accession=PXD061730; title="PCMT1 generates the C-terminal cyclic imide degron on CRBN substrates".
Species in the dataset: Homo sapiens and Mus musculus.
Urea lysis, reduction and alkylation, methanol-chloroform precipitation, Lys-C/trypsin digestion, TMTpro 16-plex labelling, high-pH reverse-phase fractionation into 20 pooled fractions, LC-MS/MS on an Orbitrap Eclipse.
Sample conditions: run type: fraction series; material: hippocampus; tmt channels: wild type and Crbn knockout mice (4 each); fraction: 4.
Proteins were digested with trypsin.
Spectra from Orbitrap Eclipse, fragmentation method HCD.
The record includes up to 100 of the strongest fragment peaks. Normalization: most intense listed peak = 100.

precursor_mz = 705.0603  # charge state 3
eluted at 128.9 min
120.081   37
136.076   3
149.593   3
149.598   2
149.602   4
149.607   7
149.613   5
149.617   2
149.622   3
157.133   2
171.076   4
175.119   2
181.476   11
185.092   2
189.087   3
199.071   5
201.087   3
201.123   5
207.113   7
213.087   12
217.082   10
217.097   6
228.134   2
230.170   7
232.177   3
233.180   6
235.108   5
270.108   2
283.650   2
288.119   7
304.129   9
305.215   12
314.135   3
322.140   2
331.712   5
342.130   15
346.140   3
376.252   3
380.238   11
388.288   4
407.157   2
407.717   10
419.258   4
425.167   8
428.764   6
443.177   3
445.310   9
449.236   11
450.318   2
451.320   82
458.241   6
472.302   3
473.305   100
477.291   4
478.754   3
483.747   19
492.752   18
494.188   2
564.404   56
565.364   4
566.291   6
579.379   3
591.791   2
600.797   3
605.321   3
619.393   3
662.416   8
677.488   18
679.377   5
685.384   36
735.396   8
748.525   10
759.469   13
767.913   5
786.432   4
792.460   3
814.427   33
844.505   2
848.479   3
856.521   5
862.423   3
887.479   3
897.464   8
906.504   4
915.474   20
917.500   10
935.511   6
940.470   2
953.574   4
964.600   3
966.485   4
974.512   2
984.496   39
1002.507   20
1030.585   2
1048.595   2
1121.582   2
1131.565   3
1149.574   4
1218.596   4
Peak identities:
  451.320 y1 +K(+304.21)
  564.404 y2 +L
  677.488 y3 +L
  748.525 y4 +A
  964.600 y6 +SE
  473.305 b2 +(+304.21)-PA
  685.384 b4 +PD
  814.427 b5 +E
  915.474 b6 +T
  1002.507 b7 +S
  1149.574 b8 +F
  897.464 b6-H2O
  984.496 b7-H2O
  1131.565 b8-H2O
  1218.596 b9-H2O
  445.310 a2
  786.432 a5
  887.479 a6
  974.512 a7
  1121.582 a8
  171.076 TS-H2O internal
  185.092 PD-CO internal
  189.087 TS internal
  199.071 SE-H2O internal
  201.087 EA internal
  207.113 SF-CO internal
  213.087 PD internal
  217.082 SE internal
  217.097 SF-H2O internal
  235.108 SF internal
  270.108 SEA-H2O internal
  288.119 SEA internal
  304.129 SFS-H2O internal
  322.140 SFS internal
  342.130 PDE internal
  443.177 PDET internal
  120.081 imm. F
  305.215 whole tag
Leading candidate: (+304.21)-PAPDETSFSEALLK(+304.21) (confidence 99%)
Mods: a TMTpro tag on the N-terminus and a TMTpro tag on K14 | Precursor mass error: -0.4 ppm | Matched intensity: 66% | Bonds covered: 10 of 13 | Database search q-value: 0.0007 | Taxon: Homo sapiens | Precursor neutral mass: 2112.159 Da